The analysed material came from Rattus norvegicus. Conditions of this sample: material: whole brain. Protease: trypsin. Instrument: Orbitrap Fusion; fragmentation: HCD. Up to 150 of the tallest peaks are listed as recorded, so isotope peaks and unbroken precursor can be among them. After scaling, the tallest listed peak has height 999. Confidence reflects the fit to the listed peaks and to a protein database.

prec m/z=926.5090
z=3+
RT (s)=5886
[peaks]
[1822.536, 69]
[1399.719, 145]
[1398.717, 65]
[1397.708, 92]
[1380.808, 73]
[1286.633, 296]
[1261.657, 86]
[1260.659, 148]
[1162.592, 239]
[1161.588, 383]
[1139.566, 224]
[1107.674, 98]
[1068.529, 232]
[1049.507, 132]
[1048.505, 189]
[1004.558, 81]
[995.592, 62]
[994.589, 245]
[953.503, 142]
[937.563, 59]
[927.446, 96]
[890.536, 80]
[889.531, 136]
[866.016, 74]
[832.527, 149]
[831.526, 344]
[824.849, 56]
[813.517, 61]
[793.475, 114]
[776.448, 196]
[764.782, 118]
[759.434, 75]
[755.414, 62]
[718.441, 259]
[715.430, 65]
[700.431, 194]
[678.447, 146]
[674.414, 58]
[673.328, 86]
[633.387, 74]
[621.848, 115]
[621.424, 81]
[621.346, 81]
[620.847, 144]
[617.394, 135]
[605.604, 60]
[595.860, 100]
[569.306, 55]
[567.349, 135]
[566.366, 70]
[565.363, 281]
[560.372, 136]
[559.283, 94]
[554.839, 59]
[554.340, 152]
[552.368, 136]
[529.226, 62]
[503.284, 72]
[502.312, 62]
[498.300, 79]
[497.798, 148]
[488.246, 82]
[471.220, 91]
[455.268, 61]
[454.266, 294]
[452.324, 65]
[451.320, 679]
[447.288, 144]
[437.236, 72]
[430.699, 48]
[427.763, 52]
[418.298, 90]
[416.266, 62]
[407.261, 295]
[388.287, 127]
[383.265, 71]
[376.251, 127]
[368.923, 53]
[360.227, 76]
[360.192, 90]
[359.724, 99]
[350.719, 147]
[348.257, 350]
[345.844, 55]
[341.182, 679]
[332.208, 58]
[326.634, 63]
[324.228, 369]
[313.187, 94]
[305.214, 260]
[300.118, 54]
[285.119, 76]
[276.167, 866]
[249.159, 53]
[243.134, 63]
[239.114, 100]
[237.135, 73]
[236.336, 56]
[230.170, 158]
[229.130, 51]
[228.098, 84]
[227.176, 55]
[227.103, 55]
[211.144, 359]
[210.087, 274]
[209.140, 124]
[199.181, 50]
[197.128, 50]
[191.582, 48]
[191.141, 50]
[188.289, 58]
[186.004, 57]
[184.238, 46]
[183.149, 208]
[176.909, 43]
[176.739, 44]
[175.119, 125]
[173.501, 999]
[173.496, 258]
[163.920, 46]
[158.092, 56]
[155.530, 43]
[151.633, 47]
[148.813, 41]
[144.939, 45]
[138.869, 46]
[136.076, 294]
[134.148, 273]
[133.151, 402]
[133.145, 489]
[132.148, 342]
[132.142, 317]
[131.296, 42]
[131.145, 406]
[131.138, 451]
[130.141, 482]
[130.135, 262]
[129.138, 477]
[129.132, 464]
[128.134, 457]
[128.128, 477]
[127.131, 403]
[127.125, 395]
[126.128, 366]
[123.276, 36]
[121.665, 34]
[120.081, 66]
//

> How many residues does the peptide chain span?
It contains 23 residues.

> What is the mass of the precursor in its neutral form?
Neutral mass: 2776.505 Da; formula: (m/z − 1.00728) × 3.

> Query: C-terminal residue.
Arginine (R).

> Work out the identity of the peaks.
mz,ion
120.081,immonium F
126.128,reporter ion
127.125,reporter ion
127.131,reporter ion
128.128,reporter ion
128.134,reporter ion
129.132,reporter ion
129.138,reporter ion
130.135,reporter ion
130.141,reporter ion
131.138,reporter ion
131.145,reporter ion
132.142,reporter ion
132.148,reporter ion
133.145,reporter ion
133.151,reporter ion
134.148,reporter ion
136.076,immonium Y
158.092,y_1-17
175.119,y_1
276.167,y_2
305.214,whole tag
348.257,a_1
360.227,VIF internal
376.251,b_1
447.288,b_2
471.220,y_4-17
488.246,y_4
559.283,y_5
560.372,b_3
617.394,b_4
673.328,y_6
700.431,b_5-18
718.441,b_5
759.434,b_12^2
813.517,b_6-18
831.526,b_6
832.527,b_6 13C
994.589,b_7
995.592,b_7 13C
1048.505,y_9
1049.507,y_9 13C
1107.674,b_8
1161.588,y_10
1162.592,y_10 13C
1260.659,y_11
1261.657,y_11 13C
1380.808,b_11
1397.708,y_12
1398.717,y_12 13C

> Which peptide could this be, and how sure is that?
(tmtpro)-AALGTLYLTATHVIFVENAPDTR (confidence 0.99)

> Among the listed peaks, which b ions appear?
b1, b2, b3, b4, b5, b6, b7, b8, b11 and b12.

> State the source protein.
Myotubularin related protein 7 (Mtmr7, A0A8I6GGY0), residues 47 to 69.